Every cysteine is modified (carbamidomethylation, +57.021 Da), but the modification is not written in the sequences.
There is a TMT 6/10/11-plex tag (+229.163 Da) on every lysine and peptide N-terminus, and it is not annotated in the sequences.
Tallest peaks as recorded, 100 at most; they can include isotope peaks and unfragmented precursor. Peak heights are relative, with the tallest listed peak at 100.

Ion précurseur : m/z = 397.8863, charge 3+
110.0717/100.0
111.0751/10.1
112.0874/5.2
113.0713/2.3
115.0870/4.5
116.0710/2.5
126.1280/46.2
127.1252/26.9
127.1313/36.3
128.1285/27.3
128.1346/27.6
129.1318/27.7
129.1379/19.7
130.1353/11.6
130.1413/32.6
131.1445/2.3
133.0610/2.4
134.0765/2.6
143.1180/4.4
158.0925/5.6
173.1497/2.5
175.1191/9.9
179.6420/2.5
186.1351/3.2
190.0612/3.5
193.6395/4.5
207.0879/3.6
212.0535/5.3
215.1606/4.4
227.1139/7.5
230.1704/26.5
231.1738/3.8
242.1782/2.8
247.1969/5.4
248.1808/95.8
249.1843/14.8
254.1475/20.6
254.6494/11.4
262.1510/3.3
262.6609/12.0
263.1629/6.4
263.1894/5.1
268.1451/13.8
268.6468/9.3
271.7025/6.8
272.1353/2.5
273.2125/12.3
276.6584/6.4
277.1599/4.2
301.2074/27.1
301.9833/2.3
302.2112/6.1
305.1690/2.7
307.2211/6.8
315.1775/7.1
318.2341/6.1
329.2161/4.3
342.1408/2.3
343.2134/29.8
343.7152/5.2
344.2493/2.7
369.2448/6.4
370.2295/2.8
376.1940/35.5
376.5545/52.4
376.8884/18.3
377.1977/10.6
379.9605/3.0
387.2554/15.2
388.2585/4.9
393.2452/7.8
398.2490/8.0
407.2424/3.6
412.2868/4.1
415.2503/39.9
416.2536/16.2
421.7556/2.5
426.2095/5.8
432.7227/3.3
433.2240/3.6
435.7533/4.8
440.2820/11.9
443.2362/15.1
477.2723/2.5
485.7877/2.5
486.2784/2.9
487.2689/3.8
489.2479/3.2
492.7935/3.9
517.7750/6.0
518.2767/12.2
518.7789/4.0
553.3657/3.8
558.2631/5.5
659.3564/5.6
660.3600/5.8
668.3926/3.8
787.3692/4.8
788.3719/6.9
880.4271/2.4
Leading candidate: RAIDQGM(+15.99)R
P(correct): 90%
Modified residues: oxidation on M7; Molecular formula: C45[13C]4H87N16[15N]O15S; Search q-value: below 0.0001; From protein: Small ribosomal subunit protein uS11 (rpsK, Q31L29); Organism: Synechococcus elongatus; Observed mass: 1190.637 Da
Fragment matches:
| m/z | ion |
|---|---|
| 112.09 | Imm-R-17 |
| 126.13 | reporter |
| 127.13 | reporter |
| 127.13 | reporter |
| 128.13 | reporter |
| 128.13 | reporter |
| 129.13 | reporter |
| 129.14 | reporter |
| 130.14 | reporter |
| 130.14 | reporter |
| 131.14 | reporter |
| 158.09 | y1-17 |
| 175.12 | y1 |
| 193.64 | b1^2+ |
| 230.17 | cleaved tag |
| 231.17 | cleaved tag isotope |
| 315.18 | y3-64 |
| 343.21 | b4^2+ |
| 343.72 | b4^2+ isotope |
| 376.55 | precursor-64^3+ |
| 376.89 | precursor-64^3+ isotope |
| 407.24 | b5^2+ |
| 435.75 | b6^2+ |
| 440.28 | b2-17 |
| 443.24 | y4-64 |
| 553.37 | b3-17 |
| 558.26 | y5-64 |
| 668.39 | b4-17 |
| 788.37 | y7-18 |

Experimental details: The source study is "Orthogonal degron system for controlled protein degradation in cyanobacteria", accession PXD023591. The biological material was derived from Synechococcus elongatus PCC 7942 = FACHB-805. Recorded for this sample: strain: PCC 7942; method: TMT labelling, nanoLC-MS/MS Q Exactive HF-X, HCD DDA; mixed conditions: uninduced, 2 h induced, 4 h induced degron system (3 replicates each). The proteins had been digested by trypsin.